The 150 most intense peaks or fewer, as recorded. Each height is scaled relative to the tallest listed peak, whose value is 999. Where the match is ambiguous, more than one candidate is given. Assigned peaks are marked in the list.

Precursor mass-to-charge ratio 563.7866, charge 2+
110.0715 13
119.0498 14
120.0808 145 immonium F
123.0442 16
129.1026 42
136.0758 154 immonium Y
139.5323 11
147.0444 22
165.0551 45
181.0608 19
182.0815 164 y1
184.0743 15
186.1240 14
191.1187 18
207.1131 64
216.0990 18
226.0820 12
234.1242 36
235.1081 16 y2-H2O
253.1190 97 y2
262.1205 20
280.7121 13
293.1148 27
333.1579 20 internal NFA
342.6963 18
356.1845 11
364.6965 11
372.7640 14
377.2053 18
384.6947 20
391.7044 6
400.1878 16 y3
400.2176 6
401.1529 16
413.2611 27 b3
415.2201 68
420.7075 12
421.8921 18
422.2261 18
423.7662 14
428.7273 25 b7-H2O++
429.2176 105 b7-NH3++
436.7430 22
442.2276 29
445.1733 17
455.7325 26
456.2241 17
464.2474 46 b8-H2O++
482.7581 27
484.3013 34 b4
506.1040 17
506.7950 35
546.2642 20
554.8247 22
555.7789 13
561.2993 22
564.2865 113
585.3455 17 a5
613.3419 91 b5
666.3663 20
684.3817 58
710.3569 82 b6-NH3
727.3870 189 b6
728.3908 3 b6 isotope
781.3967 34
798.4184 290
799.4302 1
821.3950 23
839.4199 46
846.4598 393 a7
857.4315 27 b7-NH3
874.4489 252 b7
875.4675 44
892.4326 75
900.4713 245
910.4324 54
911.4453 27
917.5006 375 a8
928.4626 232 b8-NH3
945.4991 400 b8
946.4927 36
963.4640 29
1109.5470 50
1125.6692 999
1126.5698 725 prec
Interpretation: RKQAENFAY
Match confidence: firm
Calculated monoisotopic mass: 1125.5567 Da
Error: +1.7 ppm
Explained intensity: 54%
Neutral mass: 1125.559 Da
Order taken from the database: R1-Q3

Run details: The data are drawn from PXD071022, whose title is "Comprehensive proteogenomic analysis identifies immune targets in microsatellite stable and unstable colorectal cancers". The biological material was derived from Homo sapiens. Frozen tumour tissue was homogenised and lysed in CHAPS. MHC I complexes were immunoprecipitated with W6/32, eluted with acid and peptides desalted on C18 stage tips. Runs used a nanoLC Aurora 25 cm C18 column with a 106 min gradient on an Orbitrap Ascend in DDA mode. There was no protease digestion in this experiment. Instrument | Orbitrap Ascend.